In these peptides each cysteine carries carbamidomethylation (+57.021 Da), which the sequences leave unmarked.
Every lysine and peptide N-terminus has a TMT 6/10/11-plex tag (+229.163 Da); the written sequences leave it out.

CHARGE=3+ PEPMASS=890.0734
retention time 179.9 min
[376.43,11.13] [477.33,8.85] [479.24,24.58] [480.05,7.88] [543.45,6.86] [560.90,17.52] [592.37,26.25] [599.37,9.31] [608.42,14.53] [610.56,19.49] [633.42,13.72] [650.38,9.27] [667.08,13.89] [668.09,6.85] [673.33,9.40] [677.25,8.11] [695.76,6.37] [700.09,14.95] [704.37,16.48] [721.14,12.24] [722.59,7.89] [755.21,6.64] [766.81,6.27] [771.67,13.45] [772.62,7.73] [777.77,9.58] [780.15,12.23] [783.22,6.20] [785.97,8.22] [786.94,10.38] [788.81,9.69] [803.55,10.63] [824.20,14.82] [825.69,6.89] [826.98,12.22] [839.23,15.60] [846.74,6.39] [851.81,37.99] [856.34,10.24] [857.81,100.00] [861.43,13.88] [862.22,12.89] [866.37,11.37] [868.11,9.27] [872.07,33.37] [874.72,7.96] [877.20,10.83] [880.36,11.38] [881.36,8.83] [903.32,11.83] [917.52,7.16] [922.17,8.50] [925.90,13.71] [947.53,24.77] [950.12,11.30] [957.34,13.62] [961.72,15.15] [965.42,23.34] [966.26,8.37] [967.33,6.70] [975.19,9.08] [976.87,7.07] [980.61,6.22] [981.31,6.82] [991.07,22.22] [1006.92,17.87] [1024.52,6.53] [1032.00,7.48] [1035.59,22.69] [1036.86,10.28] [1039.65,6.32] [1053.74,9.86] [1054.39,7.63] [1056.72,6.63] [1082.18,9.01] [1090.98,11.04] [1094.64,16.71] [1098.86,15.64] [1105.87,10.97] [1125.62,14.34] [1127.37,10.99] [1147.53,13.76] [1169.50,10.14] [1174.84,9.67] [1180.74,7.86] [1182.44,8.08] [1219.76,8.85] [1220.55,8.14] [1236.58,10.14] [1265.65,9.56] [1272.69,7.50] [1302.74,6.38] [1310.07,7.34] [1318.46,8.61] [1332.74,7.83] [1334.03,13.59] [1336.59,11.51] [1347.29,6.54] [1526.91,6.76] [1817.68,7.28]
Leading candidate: GEVNAADAFDIGS[+79.9663]FDEEDTK
Posterior probability: 99%
Elemental formula: C106[13C]8H173N24[15N]2O45P; Theoretical neutral mass: 2667.1995 Da; Error: -0.4 ppm; Bond coverage: 9 of 19; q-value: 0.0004; Neutral mass: 2667.198 Da; Order not fixed by the main ion series: G1-E2, V3-A8, F9-D10, G12-F14, D15-E16
What each peak is: 376.43 = y1, 477.33 = y2, 592.37 = y3, 610.56 = b10++, 667.08 = b11++, 704.37 = y4-NH3, 721.14 = y4, 803.55 = b14-H3PO4++, 856.34 = y12++, 857.81 = precursor-H3PO4+++, 957.34 = b8, 965.42 = y6, 966.26 = y6 isotope, 1127.37 = y18++, 1318.46 = y9-H2O, 1332.74 = b11, 1336.59 = y9

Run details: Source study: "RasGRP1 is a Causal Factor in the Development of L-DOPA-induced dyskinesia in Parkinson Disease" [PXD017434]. Taxonomy: Mus musculus. Experimental condition: material: striatum; treatment: L-DOPA; extract: phosphopeptide enrichment (Fe-NTA). Digestion: trypsin. Instrument: Orbitrap Fusion, CID. The fragment scans are low resolution (about ±0.5 m/z).